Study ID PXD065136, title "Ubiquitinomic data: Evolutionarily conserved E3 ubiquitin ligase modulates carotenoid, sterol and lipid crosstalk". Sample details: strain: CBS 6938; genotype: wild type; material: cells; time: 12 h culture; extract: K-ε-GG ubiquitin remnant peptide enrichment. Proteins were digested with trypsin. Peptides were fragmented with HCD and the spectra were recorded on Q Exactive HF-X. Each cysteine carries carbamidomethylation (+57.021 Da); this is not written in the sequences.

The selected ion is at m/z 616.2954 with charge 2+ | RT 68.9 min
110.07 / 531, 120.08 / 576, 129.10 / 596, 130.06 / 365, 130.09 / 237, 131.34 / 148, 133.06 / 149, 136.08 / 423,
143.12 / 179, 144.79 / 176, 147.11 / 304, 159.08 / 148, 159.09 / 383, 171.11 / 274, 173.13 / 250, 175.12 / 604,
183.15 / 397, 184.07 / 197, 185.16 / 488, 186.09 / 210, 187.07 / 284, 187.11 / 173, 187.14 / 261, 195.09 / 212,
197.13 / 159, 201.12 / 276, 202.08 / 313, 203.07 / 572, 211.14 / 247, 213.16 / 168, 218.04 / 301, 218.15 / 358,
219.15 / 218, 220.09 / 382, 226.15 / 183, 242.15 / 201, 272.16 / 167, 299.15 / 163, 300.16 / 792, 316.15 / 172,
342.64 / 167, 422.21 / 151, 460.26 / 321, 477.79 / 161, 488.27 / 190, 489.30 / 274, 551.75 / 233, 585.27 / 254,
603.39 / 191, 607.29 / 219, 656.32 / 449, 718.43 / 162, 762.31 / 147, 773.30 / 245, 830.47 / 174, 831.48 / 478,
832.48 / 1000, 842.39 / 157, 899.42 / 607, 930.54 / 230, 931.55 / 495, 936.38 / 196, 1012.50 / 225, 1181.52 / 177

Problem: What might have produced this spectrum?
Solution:
#1 HGQVYAWGLNS: 99%

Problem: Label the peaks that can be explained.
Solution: b8+ 899.42, y2-NH3+ 203.07, Imm-H 110.07, b6+ 656.32, Imm-Y 136.08, Imm-W 159.09, y2+ 220.09, y2-H2O+ 202.08, b5+ 585.27, b9+ 1012.50, precursor-H2O++ 607.29, b2+ 195.09, y3-NH3+ 316.15, b7+ 842.39, b4+ 422.21

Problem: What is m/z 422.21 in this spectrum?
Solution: The peak at m/z 422.21 is assigned to b4+, which represents the first 4 residues (HGQV), charge 1+.

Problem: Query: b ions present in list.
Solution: b2, b4, b5, b6, b7, b8 and b9.

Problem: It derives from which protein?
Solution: FOG: RCC1 domain (A0A0F7SVI2), residues 366 to 376.

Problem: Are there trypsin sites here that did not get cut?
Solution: No site was missed.